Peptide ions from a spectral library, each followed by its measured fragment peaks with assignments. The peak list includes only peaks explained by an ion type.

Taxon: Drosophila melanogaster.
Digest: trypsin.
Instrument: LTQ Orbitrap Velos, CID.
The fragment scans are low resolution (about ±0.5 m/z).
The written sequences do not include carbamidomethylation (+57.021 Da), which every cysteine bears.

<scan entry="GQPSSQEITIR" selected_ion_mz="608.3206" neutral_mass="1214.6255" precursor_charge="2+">
<mass>186.16 389.46 506.92 515.88 631.45 759.50 846.50 933.54 1030.49 1031.48</mass>
<i>2 3 4 100 1 2 2 2 16 6</i>
<annotation>"b(2)" "y(3)" "y(9)-H2O^2+" "y(9)^2+" "y(5)" "y(6)" "y(7)" "y(8)" "y(9)" "y(9) 13C"</annotation>
</scan>
Posterior probability: 99%

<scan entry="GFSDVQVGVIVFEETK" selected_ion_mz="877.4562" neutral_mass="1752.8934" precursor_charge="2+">
<mass>407.29 478.33 506.30 616.30 617.36 634.33 653.39 654.37 705.41 715.36 716.49 717.53 733.37 752.46 753.44 772.51 790.45 791.58 964.60 965.62 984.59 1002.52 1021.56 1022.57 1101.60 1120.62 1121.61 1248.70 1249.66 1347.86 1377.78 1506.76 1607.68</mass>
<i>3 2 12 5 6 5 16 4 3 9 9 2 20 22 5 2 5 2 11 5 3 8 100 49 9 31 18 30 20 4 3 3 2</i>
<annotation>"b(4)" "a(5)" "y(4) or b(5)" "b(6)-H2O" "b(6)-NH3" "b(6)" "y(5)" "y(5) 13C" "a(7)" "b(7)-H2O" "b(7)-NH3" "b(7)-NH3 13C" "b(7)" "y(6)" "y(6) 13C" "b(8)-H2O" "b(8)" "b(8) 13C" "y(8)" "y(8) 13C" "b(10)-H2O" "b(10)" "y(9)" "y(9) 13C" "b(11)" "y(10)" "y(10) 13C" "y(11)" "y(11) 13C" "y(12)" "b(13)" "b(14)" "b(15)"</annotation>
</scan>
Posterior probability: 99%